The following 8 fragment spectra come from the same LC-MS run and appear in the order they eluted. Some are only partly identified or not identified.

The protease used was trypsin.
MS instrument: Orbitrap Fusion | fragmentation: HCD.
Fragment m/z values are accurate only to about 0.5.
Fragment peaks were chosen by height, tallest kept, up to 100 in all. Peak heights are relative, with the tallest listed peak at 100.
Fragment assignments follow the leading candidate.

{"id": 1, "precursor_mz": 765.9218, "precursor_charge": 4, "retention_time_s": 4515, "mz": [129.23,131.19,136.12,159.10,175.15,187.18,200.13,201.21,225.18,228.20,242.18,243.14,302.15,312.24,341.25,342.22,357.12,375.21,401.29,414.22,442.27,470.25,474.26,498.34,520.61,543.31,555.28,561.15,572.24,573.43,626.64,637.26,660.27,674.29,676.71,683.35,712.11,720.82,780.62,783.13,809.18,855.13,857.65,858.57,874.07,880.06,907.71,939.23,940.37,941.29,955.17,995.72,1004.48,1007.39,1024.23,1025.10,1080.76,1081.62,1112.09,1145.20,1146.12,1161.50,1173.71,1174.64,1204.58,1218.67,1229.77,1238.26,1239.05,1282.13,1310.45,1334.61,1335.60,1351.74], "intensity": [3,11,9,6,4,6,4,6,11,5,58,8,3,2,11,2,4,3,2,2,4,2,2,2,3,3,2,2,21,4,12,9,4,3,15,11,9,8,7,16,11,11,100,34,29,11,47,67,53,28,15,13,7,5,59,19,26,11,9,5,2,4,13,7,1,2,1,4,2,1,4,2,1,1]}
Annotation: no ion series assigned
Rank 1: not identified
Neutral mass: 3059.658 Da

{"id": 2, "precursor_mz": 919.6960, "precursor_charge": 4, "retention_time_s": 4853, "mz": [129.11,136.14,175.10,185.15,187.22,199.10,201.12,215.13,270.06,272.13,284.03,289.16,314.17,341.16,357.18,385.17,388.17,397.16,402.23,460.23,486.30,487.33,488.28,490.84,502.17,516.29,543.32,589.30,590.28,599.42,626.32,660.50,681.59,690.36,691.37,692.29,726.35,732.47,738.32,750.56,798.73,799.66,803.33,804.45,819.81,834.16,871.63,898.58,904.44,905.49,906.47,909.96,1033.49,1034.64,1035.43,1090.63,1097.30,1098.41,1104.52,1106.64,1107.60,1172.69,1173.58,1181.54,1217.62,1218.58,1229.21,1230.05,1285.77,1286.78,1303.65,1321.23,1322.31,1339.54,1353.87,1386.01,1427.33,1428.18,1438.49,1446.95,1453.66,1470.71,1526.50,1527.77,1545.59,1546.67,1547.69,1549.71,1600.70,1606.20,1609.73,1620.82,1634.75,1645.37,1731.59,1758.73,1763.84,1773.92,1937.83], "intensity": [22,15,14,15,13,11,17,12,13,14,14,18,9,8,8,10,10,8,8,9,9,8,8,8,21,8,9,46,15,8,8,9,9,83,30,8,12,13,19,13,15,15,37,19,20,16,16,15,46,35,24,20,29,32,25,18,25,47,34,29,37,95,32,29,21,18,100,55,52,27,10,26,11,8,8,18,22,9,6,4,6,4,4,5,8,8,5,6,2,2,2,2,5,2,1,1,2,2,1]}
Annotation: {"y1 +R": 175.10, "y2 +N": 289.16, "y3 +V": 388.17, "y4 +N": 502.17, "y5 +S": 589.30, "y6 +T": 690.36, "y7 +L": 803.33, "y7^2+": 402.23, "y8 +T": 904.44, "y9 +E": 1033.49, "y10 +A": 1104.52, "y11 +I": 1217.62, "y17^2+": 909.96, "b3^2+ +AKG": 129.11, "b4 +G": 314.17, "b6 +GD": 486.30, "b13": 1303.65, "b20^2+": 1034.64, "b22^3+ +GS": 738.32, "b23^2+ +M": 1172.69, "b24^2+ +I": 1229.21, "b24^3+": 819.81, "b25^2+ +I": 1285.77, "b26^2+ +A": 1321.23, "b27^2+ +E": 1386.01, "y2-NH3": 272.13, "y27-H2O^2+": 1470.71, "b28-H2O^2+": 1427.33, "b22-H2O^2+ or b22-NH3^2+": 1098.41, "imm. Y": 136.14, "y5 iso1": 590.28, "y6 iso1": 691.37, "y7 iso1": 804.45, "y11 iso1": 1218.58}
Rank 1: AKGGGDETFVQGRYEGFGPN(+0.98)GSMIIAETLTSNVNR with an M+2 precursor (90%)
Share of listed intensity explained: 56%
Neutral mass: 3674.755 Da (M+2 peak)

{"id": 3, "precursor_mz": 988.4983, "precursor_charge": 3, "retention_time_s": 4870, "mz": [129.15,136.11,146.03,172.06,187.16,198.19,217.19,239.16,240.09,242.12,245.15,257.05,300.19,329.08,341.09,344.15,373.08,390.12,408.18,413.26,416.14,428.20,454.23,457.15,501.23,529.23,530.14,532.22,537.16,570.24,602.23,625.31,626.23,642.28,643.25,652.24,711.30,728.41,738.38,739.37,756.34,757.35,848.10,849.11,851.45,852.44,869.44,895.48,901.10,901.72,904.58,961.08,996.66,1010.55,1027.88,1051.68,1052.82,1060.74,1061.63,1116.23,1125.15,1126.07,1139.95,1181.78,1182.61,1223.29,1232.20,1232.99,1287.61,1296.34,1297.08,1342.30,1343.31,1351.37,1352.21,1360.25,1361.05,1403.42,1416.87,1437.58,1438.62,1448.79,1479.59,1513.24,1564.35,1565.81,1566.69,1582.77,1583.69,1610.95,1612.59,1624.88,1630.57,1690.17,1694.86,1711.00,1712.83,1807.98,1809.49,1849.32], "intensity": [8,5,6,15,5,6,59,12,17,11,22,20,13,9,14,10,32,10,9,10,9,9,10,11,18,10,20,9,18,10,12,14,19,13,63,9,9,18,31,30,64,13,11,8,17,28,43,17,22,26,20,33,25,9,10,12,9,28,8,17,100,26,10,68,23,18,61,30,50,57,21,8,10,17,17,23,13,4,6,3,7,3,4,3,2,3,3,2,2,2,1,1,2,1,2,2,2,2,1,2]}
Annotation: {"y4": 537.16, "y5 +N(+0.98)": 652.24, "y8 +EKT": 1010.55, "y12": 1437.58, "y14 +EQ": 1694.86, "y14^2+": 848.10, "y15 +L": 1807.98, "y15^2+": 904.58, "y16^2+ +L": 961.08, "y17^2+ +A": 996.66, "y18^2+ +Q": 1060.74, "y19^2+ +E": 1125.15, "y20^2+ +I": 1181.78, "y21^2+ +T": 1232.20, "y22^2+ +Q": 1296.34, "y23^2+ +Q": 1360.25, "y24^2+ +L": 1416.87, "b2 +ML": 245.15, "b3 +Q": 373.08, "b3^2+": 187.16, "b4 +Q": 501.23, "b5 +T": 602.23, "y15-H2O^2+": 895.48, "y18-H2O^2+": 1051.68, "y19-H2O^2+": 1116.23, "y21-H2O^2+": 1223.29, "y23-H2O^2+": 1351.37, "b14-NH3": 1566.69, "a2": 217.19}
Rank 1: MLQQTIEQALLEQGRITEKTN(+0.98)QNFE (75%) or MLQQTIEQALLEQGRITEKTNQN(+0.98)FE (15%) or MLQQTIEQALLEQGRITEKTNQ(+0.98)NFE (5%)
Positional isomers that this scan does not fully resolve.
Neutral mass: 2962.473 Da

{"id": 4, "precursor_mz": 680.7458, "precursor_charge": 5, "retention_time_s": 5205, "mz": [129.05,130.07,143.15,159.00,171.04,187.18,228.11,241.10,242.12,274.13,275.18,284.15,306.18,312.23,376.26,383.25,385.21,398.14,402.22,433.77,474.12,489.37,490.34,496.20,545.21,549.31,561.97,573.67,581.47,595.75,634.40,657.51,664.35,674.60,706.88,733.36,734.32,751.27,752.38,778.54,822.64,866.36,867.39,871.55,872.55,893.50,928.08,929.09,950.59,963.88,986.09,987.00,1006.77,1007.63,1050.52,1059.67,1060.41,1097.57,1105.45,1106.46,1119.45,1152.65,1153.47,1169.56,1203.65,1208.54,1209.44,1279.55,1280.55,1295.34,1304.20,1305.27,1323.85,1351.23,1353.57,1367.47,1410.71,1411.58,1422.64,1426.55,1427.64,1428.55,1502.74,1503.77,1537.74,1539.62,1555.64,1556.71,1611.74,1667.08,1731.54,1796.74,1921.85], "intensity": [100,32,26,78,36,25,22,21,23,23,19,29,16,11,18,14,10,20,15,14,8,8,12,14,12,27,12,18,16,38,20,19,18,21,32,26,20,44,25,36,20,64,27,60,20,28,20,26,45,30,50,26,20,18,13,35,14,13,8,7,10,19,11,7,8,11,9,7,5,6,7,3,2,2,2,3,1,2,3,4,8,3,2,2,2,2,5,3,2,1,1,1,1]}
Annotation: {"y2 +VR": 274.13, "y3 +K": 402.22, "y4 +F": 549.31, "y5 +D": 664.35, "y6 +S": 751.27, "y6^2+": 376.26, "y7 +D": 866.36, "y7^2+": 433.77, "y8^2+ +L": 490.34, "y12": 1427.64, "y13 +E": 1556.71, "y15^2+ +TK": 893.50, "y16^2+ +N": 950.59, "y17^2+ +A": 986.09, "y18^2+ +F": 1059.67, "y18^3+": 706.88, "y19^2+ +W": 1152.65, "y24^3+": 963.88, "y25^3+ +K": 1006.77, "b2 +LG": 171.04, "b3 +I": 284.15, "b4 +V": 383.25, "b18^2+": 1060.41, "b25^2+": 1426.55, "y3-NH3": 385.21, "y6-H2O": 733.36, "y18-H2O^2+": 1050.52, "a2": 143.15, "imm. W": 159.00, "y6 iso1": 752.38, "y7 iso1": 867.39, "y12 iso1": 1428.55}
Rank 1: LGIVKPWNSTWFANTKEFADN(+0.98)LDSDFKVR (95%)
Share of listed intensity explained: 48%
Neutral mass: 3398.693 Da

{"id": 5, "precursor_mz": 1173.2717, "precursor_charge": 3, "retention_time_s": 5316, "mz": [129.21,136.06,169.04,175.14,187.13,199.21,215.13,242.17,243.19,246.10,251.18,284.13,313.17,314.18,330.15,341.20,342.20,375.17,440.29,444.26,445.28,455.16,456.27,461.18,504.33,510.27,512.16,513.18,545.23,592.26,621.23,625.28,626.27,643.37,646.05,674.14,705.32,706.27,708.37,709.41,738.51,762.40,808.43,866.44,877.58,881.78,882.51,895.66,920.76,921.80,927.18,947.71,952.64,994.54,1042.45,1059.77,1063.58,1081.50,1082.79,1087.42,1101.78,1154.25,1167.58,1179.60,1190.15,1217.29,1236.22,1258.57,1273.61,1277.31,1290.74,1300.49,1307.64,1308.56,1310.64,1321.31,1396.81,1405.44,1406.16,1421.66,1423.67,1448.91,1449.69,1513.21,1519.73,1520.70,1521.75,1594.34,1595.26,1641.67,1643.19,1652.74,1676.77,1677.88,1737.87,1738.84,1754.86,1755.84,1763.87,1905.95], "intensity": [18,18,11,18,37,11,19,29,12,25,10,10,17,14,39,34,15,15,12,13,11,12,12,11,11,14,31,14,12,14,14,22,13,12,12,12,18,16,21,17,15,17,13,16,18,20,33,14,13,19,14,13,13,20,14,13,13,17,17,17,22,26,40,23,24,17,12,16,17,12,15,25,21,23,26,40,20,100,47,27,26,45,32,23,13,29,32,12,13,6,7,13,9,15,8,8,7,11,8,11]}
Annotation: {"y1 +R": 175.14, "y2 +A": 246.10, "y3 +E": 375.17, "y4 +H": 512.16, "y5 +I": 625.28, "y6 +L": 738.51, "y7 +Q": 866.44, "y8 +Q": 994.54, "y9 +S": 1081.50, "y11 +DN": 1310.64, "y12 +L": 1423.67, "y15^2+ +PEL": 881.78, "y24^2+": 1405.44, "y25^2+ +S": 1448.91, "y26^2+ +Q": 1513.21, "y27^2+ +Y": 1594.34, "y28^3+ +D": 1101.78, "b2 +TL": 215.13, "b3 +D": 330.15, "b5 +YQ": 621.23, "b6 +S": 708.37, "b14": 1641.67, "b15 +L": 1754.86, "y13-NH3": 1519.73, "a2": 187.13, "imm. Y": 136.06, "y4 iso1": 513.18}
Rank 1: TLDYQSPLTTTRYTLPELLDNSQQLIHEAR with an M+1 precursor (98%)
Share of listed intensity explained: 34%
Neutral mass: 3516.793 Da (M+1 peak)

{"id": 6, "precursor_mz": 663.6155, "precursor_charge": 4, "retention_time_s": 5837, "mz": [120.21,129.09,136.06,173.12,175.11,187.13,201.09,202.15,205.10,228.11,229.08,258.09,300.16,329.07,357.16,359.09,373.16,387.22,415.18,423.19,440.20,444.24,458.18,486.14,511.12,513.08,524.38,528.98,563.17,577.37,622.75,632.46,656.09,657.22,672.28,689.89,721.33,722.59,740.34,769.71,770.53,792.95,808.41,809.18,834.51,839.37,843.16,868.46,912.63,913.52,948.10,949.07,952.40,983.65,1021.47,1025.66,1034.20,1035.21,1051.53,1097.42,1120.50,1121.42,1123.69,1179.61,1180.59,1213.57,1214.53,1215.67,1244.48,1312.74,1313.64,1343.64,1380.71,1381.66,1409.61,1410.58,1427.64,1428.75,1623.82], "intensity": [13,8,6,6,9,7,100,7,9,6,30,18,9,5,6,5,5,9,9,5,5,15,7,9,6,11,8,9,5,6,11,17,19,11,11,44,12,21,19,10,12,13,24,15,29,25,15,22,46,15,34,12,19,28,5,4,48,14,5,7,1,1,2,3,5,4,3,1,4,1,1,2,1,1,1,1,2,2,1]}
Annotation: {"y1 +R": 175.11, "y3 +VL": 387.22, "y4 +G": 444.24, "y9^2+": 513.08, "y10^2+ +E": 577.37, "y15^2+": 834.51, "y17^2+ +GV": 912.63, "y18^2+ +A": 948.10, "y18^3+": 632.46, "y19^2+ +A": 983.65, "y20^2+ +T": 1034.20, "y20^3+": 689.89, "b2 +DI": 229.08, "b3 +A": 300.16, "b4 +D": 415.18, "b5 +A": 486.14, "a2": 201.09, "a5": 458.18, "y6 or y19^3+": 656.09, "y14^2+ or y7": 769.71}
Rank 1: DIADAVTAAGVEVAKSEVRLPN(+0.98)GVLR (95%)
Share of listed intensity explained: 51%
Neutral mass: 2650.433 Da

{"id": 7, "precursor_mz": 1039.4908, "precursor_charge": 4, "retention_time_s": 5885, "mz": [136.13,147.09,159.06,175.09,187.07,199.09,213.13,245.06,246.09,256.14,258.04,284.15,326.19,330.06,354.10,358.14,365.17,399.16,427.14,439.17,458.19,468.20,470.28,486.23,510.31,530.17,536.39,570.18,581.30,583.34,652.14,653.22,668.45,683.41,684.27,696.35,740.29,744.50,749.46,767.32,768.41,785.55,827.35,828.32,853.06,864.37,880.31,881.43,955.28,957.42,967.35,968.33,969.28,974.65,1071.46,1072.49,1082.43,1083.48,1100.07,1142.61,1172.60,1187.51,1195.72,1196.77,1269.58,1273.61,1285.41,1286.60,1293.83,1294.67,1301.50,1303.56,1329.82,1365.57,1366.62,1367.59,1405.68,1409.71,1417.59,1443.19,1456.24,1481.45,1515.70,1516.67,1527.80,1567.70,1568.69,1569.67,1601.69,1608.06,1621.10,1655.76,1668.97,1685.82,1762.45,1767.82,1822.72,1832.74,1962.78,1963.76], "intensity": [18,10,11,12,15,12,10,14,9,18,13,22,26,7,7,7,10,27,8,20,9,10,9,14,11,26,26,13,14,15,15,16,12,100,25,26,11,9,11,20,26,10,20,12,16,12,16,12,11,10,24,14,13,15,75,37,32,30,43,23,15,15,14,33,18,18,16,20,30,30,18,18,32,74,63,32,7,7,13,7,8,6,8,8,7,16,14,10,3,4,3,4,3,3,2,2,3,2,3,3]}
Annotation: {"y1 +K": 147.09, "y2 +V": 246.09, "y4 +TY": 510.31, "y5 +A": 581.30, "y6 +A": 652.14, "y7 +D": 767.32, "y8 +I": 880.31, "y9 +S": 967.35, "y12 +PWD": 1365.57, "y12^2+": 683.41, "b3 +GVT": 258.04, "b5 +PD": 470.28, "b6 +I": 583.34, "b7 +I": 696.35, "b8 +M": 827.35, "b24^2+": 1303.56, "b34^2+": 1822.72, "b17-H2O": 1767.82, "y10 or b11": 1082.43, "imm. Y": 136.13, "imm. W": 159.06, "b8 iso1": 828.32, "y9 iso1": 968.33, "y12 iso1": 1366.62}
Rank 1: GVTPDIIMPTGNEETETGEKFEDNALPWDSIDAATYVK with an M+1 precursor (60%) or GVTPDIIMPTGNEETETGEKFEDN(+0.98)ALPWDSIDAATYVK (25%) or GVTPDIIMPTGN(+0.98)EETETGEKFEDNALPWDSIDAATYVK (10%)
A deamidated peptide is hard to tell from a heavier isotope of the unmodified one.
Neutral mass: 4153.934 Da (M+1 peak)

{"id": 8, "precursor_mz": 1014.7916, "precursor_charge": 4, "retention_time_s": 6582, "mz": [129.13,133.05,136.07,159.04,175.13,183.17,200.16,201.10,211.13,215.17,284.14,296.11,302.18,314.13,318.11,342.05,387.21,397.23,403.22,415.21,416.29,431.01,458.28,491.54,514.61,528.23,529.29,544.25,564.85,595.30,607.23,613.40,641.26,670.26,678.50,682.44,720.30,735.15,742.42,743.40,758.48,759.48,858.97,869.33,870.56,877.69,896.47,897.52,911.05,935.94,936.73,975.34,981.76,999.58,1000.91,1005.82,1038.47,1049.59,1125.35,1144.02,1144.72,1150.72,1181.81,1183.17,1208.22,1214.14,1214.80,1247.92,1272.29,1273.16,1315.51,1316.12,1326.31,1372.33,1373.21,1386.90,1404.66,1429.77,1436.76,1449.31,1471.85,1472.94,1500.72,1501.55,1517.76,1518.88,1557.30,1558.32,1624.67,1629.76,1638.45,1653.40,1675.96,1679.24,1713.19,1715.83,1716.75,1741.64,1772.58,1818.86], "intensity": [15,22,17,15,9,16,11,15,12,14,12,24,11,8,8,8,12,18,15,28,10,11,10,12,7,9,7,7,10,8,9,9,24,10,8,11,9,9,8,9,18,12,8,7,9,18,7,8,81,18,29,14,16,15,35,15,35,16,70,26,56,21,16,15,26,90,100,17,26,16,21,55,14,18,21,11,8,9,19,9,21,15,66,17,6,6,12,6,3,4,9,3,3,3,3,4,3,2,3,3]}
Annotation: {"y1 +R": 175.13, "y3 +VL": 387.21, "y4 +A": 458.28, "y5 +H": 595.30, "y6 +Y": 758.48, "y8 +QL": 999.58, "y9^2+ +E": 564.85, "y12 +NQF": 1517.76, "y19^2+": 1150.72, "y20^2+ +D": 1208.22, "y22^2+ +GA": 1272.29, "y23^2+ +S": 1316.12, "y24^2+ +I": 1372.33, "y26^2+ +AQ": 1471.85, "y27^2+ +G": 1500.72, "y27^3+": 1000.91, "y28^2+ +I": 1557.30, "y28^3+": 1038.47, "y29^2+ +Y": 1638.45, "y30^3+ +P": 1125.35, "y31^2+ +G": 1715.83, "y31^3+": 1144.02, "y32^3+ +L": 1181.81, "y33^3+ +P": 1214.14, "y34^3+ +T": 1247.92, "b2 +LS": 201.10, "b3 +I": 314.13, "b4 +T": 415.21, "b7 +PLG": 682.44, "b26^2+": 1326.31, "b2-H2O": 183.17, "b3-H2O": 296.11, "b4-H2O": 397.23, "y23^3+ or b18^2+": 877.69, "y26^3+ or y8-H2O": 981.76, "imm. Y": 136.07, "b4 iso1": 416.29, "y12 iso1": 1518.88}
Rank 1: LSITPLGPYIGAQISGADLTRPLSDNQFEQLYHAVLR with an M+2 precursor (60%) or LSITPLGPYIGAQ(+0.98)ISGADLTRPLSDNQFEQLYHAVLR with an M+1 precursor (25%) or LSITPLGPYIGAQISGADLTRPLSDNQ(+0.98)FEQLYHAVLR with an M+1 precursor (5%) or LSITPLGPYIGAQISGADLTRPLSDN(+0.98)QFEQLYHAVLR with an M+1 precursor (5%)
A deamidated peptide is hard to tell from a heavier isotope of the unmodified one.
Neutral mass: 4055.137 Da (M+2 peak)